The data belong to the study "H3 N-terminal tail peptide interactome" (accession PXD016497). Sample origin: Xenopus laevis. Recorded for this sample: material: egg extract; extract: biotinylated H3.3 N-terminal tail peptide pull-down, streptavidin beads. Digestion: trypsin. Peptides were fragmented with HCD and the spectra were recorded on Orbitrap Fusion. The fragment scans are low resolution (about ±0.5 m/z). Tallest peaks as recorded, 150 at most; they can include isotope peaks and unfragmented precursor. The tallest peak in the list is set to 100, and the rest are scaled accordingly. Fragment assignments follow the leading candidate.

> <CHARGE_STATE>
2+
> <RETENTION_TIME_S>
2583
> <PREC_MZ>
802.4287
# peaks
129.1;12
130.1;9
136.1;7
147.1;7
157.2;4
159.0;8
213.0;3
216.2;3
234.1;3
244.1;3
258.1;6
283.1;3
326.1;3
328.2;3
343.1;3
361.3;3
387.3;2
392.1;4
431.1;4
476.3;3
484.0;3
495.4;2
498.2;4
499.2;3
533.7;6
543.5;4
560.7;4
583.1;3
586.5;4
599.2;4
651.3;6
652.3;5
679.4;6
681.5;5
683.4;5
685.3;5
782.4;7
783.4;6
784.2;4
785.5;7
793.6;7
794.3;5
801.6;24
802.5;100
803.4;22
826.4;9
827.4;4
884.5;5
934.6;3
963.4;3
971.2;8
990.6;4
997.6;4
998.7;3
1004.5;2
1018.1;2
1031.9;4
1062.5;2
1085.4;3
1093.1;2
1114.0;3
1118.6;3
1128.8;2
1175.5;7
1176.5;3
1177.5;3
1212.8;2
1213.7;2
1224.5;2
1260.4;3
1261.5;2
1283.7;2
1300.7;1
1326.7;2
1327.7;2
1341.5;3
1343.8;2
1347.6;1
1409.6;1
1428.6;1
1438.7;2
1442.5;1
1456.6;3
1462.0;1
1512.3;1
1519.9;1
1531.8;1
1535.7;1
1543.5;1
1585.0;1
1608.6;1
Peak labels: y1 at 147.1, y3 at 392.1, y9 at 1031.9, y10 at 1128.8, b4 at 476.3, b7 at 785.5, b8 at 884.5, b9 at 997.6, b11 at 1212.8, b12 at 1326.7, y1-H2O at 129.1, parent-H2O++ at 793.6, b12 isotope at 1327.7
Interpretation: MMGRPVLVLSQNMK
Assignment confidence: high, 99%
Molecular formula: C68H122N20O18S3
Theoretical neutral mass: 1602.8408 Da
Precursor mass error: +1.3 ppm
Matched intensity: 13%
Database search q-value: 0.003
Order taken from the database: M1-R4, V6-L7, S10-Q11